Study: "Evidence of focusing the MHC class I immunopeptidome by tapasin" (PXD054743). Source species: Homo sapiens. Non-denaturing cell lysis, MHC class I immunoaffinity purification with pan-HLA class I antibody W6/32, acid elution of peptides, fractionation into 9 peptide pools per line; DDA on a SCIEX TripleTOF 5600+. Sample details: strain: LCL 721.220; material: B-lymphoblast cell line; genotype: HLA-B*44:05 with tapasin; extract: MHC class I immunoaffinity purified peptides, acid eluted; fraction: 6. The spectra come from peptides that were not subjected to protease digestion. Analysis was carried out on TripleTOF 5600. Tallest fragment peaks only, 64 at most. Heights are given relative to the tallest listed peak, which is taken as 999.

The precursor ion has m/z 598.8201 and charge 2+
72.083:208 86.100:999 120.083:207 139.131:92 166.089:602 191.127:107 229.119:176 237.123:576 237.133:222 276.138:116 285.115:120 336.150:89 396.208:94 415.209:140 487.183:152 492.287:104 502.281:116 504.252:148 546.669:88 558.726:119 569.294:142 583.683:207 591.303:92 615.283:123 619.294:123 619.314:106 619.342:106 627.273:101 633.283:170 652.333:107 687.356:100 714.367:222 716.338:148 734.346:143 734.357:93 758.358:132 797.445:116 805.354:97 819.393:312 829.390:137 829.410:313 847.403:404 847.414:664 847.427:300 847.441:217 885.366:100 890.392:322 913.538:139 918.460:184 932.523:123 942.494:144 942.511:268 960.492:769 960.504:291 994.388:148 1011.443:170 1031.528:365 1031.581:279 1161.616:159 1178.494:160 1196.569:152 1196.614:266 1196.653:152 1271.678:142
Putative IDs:
  VEM(+15.99)KETIIAF, almost certain
Mods: oxidation on M3 | Formula: C54H89N11O17S | Monoisotopic mass: 1195.6159 Da | Error: +8.2 ppm | Backbone bonds with an ion: 7 of 9 | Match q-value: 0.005 | Protein's organism: Homo sapiens
Assignments:
72.083 208 immonium V
86.100 999 unassigned
120.083 207 immonium F
139.131 92 unassigned
166.089 602 y(1)
191.127 107 unassigned
229.119 176 b(2)
237.123 576 y(2)
237.133 222 unassigned
276.138 116 unassigned
285.115 120 unassigned
336.150 89 unassigned
396.208 94 unassigned
415.209 140 b(7)-H2O++
487.183 152 unassigned
492.287 104 unassigned
502.281 116 unassigned
504.252 148 b(4)
546.669 88 unassigned
558.726 119 unassigned
569.294 142 b(5)-CH4SO
583.683 207 unassigned
591.303 92 unassigned
615.283 123 b(5)-H2O
619.294 123 unassigned
619.314 106 unassigned
619.342 106 unassigned
627.273 101 unassigned
633.283 170 b(5)
652.333 107 unassigned
687.356 100 unassigned
714.367 222 unassigned
716.338 148 b(6)-H2O
734.346 143 b(6)
734.357 93 unassigned
758.358 132 unassigned
797.445 116 unassigned
805.354 97 unassigned
819.393 312 unassigned
829.390 137 unassigned
829.410 313 b(7)-H2O
847.403 404 unassigned
847.414 664 unassigned
847.427 300 b(7)
847.441 217 unassigned
885.366 100 unassigned
890.392 322 unassigned
913.538 139 unassigned
918.460 184 unassigned
932.523 123 unassigned
942.494 144 b(8)-H2O
942.511 268 unassigned
960.492 769 unassigned
960.504 291 b(8)
994.388 148 unassigned
1011.443 170 unassigned
1031.528 365 b(9)
1031.581 279 unassigned
1161.616 159 unassigned
1178.494 160 unassigned
1196.569 152 unassigned
1196.614 266 unassigned
1196.653 152 unassigned
1271.678 142 unassigned